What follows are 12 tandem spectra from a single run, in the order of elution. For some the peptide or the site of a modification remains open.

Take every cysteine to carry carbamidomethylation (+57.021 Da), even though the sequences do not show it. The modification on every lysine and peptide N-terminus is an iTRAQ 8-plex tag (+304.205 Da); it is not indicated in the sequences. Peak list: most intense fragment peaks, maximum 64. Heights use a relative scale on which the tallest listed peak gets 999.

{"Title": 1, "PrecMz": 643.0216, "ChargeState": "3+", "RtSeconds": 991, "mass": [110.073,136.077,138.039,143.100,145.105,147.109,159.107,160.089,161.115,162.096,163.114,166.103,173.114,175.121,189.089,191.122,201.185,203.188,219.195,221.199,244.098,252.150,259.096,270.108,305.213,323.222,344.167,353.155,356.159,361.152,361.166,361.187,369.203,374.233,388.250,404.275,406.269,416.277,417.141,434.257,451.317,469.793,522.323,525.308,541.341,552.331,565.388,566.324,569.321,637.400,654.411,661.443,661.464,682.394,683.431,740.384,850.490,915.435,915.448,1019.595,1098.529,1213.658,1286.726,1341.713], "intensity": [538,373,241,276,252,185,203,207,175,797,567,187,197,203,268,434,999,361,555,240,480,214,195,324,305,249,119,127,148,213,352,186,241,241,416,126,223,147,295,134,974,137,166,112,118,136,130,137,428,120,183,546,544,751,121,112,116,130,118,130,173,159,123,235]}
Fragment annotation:
ion	m/z
y1	451.317
y3	661.464
b2	569.321
b3	682.394
b7	1098.529
y10-17	1341.713
a3	654.411
internal PGD	270.108
internal PGDM(+15.99)	417.141
imm. Y	136.077
whole tag	305.213
Top candidate: TYLPGDM(+15.99)PAPLK
Estimated probability: 0.90
Formula: C74[13C]14H143N19[15N]2O24S

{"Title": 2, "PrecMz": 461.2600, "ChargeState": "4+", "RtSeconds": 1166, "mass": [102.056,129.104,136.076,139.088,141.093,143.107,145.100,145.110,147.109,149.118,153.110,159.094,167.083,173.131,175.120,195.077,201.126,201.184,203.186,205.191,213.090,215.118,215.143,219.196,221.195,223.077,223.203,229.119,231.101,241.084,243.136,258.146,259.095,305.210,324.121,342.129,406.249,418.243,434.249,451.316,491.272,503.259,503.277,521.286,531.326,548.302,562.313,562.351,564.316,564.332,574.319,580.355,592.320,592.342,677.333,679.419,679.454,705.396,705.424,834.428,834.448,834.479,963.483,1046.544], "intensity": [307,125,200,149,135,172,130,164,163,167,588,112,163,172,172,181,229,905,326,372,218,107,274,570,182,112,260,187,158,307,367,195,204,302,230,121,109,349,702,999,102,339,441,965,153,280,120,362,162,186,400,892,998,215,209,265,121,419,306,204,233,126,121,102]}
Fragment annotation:
ion	m/z
y1	451.316
y2	580.355
y3	679.419
b1	434.249
b2	521.286
b3	592.320
b4	705.396
b5	834.448
b6	963.483
y2-18	562.351
b2-18	503.277
b3-18	574.319
b7-18	1046.544
a1	406.249
a3	564.332
whole tag	305.210
Top candidate: ESALEETVVEK
Estimated probability: 0.99
Formula: C66[13C]14H136N18[15N]2O28

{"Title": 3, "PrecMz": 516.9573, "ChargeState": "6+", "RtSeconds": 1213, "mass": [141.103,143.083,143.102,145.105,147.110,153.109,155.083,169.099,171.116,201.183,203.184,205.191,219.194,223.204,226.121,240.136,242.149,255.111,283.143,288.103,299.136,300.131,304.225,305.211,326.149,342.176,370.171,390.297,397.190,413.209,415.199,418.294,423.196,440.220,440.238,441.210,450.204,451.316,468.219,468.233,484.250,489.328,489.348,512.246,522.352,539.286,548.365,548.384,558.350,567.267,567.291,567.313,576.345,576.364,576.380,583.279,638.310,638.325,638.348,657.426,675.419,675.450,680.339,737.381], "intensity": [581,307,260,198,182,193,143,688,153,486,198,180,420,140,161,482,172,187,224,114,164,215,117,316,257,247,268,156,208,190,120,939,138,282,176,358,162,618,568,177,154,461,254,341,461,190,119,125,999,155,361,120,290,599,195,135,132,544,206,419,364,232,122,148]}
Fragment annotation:
ion	m/z
y1	451.316
y2	522.352
b1	418.294
b2	489.328
b3	576.364
b3-18	558.350
b4-18	657.426
a1	390.297
a3	548.365
internal AVA	242.149
internal PSGGA	370.171
internal PSGGAA	441.210
whole tag	305.211
Top candidate: LASVPAGGGGAVAVAAAPSGGAAAPAAAEAK
Estimated probability: 0.60

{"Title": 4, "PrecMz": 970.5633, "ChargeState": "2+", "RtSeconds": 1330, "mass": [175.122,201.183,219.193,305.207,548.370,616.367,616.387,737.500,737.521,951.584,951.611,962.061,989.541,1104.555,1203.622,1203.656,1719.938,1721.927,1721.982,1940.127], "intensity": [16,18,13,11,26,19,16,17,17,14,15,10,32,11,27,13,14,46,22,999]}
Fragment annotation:
ion	m/z
y1	175.122
y6	616.387
y9	989.541
y11	1203.656
b1	737.521
b3	951.611
prec-17^2	962.061
Top candidate: KVDMLEGVSVVR
Estimated probability: 0.90
Formula: C71[13C]14H150N22[15N]2O24S

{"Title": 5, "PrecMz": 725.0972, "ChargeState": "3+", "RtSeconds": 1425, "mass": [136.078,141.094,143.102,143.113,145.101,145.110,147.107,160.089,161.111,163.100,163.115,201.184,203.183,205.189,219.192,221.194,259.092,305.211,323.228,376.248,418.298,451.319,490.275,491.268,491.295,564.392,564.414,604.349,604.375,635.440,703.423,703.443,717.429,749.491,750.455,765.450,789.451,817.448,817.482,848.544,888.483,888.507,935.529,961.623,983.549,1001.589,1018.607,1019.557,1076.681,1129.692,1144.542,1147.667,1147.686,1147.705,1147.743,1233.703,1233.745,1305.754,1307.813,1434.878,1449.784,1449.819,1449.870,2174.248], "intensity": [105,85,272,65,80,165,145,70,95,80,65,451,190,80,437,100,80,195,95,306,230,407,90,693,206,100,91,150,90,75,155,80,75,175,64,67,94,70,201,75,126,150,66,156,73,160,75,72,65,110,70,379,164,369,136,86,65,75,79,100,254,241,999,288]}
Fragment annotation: none made
Top candidate: not identified

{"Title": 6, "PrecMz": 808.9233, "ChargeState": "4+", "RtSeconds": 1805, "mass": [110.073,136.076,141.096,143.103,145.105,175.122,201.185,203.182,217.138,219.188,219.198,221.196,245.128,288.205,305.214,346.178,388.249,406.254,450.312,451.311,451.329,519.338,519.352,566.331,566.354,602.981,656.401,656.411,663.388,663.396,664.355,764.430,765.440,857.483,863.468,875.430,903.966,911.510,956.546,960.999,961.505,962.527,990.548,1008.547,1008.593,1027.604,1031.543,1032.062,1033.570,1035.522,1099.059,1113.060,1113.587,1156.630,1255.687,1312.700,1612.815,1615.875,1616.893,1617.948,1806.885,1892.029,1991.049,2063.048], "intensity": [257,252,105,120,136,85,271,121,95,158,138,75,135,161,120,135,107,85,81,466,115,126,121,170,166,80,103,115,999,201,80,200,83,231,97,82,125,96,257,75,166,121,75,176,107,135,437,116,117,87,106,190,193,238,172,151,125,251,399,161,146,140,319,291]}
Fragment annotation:
ion	m/z
y1	451.311
y2	566.354
y3	663.396
y5	911.510
b1	406.254
b2	519.338
b3	656.401
b5	857.483
b6	956.546
b8	1156.630
b9	1255.687
b14^2	903.966
b14^3	602.981
b16	1991.049
b16^3	664.355
b17^2	1031.543
b18^2	1113.060
y6-18	990.548
internal PFT	346.178
imm. H	110.073
imm. Y	136.076
whole tag	305.214
Top candidate: TLHSNVAEVVEEHGIAAYPFTPDK
Estimated probability: 0.99
Formula: C132[13C]14H226N36[15N]2O44

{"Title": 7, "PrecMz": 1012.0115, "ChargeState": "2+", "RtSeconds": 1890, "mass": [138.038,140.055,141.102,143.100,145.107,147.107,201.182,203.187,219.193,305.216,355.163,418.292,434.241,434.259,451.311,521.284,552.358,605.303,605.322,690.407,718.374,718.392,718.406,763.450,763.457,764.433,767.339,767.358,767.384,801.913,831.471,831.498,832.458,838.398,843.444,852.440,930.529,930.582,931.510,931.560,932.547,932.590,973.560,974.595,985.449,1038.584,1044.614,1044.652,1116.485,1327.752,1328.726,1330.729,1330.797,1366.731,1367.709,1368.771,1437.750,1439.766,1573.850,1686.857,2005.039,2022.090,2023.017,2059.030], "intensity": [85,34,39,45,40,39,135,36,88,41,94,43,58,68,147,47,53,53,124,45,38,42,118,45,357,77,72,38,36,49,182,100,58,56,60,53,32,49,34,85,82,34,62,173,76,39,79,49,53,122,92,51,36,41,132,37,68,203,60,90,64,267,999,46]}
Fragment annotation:
ion	m/z
y1	451.311
y2	552.358
y6	1038.584
b1	434.259
b2	521.284
b4	767.358
b5	838.398
b6	985.449
b7	1116.485
prec	2023.017
Top candidate: ESMDAFMQNITK
Estimated probability: 0.90
Formula: C73[13C]14H143N21[15N]2O27S2

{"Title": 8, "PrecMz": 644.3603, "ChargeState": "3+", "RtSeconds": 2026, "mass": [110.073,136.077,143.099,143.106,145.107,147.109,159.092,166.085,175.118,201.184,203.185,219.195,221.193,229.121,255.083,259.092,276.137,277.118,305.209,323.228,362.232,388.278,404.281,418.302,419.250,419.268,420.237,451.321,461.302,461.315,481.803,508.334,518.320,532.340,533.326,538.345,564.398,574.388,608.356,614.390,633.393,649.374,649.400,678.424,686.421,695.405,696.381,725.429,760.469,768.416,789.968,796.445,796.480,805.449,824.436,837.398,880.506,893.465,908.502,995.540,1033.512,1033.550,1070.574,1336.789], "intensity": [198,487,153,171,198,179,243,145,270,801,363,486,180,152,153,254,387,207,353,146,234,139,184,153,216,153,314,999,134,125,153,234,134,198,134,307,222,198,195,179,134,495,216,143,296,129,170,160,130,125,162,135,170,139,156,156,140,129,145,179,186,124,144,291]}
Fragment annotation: none made
Top candidate: unidentified

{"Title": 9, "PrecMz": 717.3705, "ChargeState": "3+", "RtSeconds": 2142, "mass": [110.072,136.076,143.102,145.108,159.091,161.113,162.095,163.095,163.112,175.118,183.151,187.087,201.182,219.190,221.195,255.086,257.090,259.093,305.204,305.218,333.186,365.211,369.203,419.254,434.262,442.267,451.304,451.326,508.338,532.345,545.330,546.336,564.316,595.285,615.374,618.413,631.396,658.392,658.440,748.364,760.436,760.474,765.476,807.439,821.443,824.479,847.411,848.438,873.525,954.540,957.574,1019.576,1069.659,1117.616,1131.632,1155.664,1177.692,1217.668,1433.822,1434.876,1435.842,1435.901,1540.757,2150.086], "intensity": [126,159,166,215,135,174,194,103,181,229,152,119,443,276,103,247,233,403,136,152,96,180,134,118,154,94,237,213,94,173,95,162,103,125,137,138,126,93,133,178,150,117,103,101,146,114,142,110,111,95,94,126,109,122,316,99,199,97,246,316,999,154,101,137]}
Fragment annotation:
ion	m/z
y1	175.118
y3	333.186
y5	545.330
y9	957.574
y10	1117.616
b1	434.262
b4	748.364
Top candidate: ECPGVVSCADILVLSAR
Estimated probability: 0.90
Formula: C84[13C]7H156N25[15N]O29S2

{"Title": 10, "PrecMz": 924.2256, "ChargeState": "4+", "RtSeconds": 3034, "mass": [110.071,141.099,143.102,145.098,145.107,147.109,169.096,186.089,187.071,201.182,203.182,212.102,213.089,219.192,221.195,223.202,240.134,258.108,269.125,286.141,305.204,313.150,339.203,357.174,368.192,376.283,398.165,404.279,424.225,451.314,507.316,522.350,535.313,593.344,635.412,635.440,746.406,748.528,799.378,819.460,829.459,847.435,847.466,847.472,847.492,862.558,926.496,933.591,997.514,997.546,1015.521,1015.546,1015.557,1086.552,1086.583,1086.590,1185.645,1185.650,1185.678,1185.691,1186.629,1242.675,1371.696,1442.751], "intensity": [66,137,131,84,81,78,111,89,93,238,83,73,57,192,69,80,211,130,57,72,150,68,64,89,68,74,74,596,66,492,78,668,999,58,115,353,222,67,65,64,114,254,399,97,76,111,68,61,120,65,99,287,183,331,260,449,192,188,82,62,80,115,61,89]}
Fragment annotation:
ion	m/z
y1	451.314
y2	522.350
y3	635.440
y4	748.528
y5	862.558
y6	933.591
b1	404.279
b2	535.313
b4	746.406
b5	847.466
b7	1015.557
b8	1086.590
b9	1185.650
b10	1242.675
b11	1371.696
b12	1442.751
b5-18	829.459
b6-18	926.496
b7-18	997.546
a1	376.283
a2	507.316
a5	819.460
internal PA	169.096
internal GE	187.071
internal PN	212.102
internal PAA	240.134
internal GEA	258.108
internal PNT	313.150
internal PAAV	339.203
internal AVGE	357.174
Top candidate: VMPNTPAAVGEAASVMSLGGAATEEDANLIAK
Estimated probability: 0.90
Formula: C144[13C]14H265N41[15N]2O53S2
Species: Arachis hypogaea

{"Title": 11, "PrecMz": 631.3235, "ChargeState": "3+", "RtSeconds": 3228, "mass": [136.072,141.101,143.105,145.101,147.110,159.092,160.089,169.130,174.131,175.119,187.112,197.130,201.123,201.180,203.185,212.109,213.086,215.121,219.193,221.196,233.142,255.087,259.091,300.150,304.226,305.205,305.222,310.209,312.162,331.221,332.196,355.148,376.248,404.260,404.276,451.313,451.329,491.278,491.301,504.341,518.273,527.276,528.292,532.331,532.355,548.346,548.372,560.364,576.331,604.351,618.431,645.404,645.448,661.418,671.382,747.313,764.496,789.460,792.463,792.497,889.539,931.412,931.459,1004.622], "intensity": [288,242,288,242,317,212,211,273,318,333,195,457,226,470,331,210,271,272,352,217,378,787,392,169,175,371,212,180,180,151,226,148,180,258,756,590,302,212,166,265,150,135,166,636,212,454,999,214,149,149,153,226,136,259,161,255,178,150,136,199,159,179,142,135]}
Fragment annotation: none made
Top candidate: unknown

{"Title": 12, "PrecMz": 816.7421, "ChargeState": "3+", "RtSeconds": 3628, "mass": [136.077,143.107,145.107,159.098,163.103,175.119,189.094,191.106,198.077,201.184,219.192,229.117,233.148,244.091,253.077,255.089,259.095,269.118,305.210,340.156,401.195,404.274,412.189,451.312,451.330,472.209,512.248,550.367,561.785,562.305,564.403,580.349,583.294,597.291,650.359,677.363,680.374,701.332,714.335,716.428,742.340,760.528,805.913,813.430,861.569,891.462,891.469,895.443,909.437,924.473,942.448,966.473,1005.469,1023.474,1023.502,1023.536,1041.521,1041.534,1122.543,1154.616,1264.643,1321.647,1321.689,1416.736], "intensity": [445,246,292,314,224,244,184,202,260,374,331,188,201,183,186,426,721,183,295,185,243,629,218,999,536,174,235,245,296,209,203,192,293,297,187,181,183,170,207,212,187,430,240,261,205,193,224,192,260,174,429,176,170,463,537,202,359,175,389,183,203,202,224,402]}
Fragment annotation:
ion	m/z
y2	233.148
b1	404.274
b6	909.437
b7	966.473
b8	1023.502
b9	1122.543
b11	1264.643
b12	1321.647
y8-18	891.469
b8-18	1005.469
imm. Y	136.077
whole tag	305.210
Top candidate: VSSSDEGGVAAGFAVLDSVYLT
Estimated probability: 0.90
Formula: C101[13C]7H170N25[15N]O38

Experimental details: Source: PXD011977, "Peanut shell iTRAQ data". organism=Arachis hypogaea. The sample: run type: fraction series; material: shell; extract: high-pH reversed-phase peptide fraction; itraq channels: mixed treatment conditions. Peptides were generated by digestion with trypsin. The spectra were recorded on TripleTOF 5600.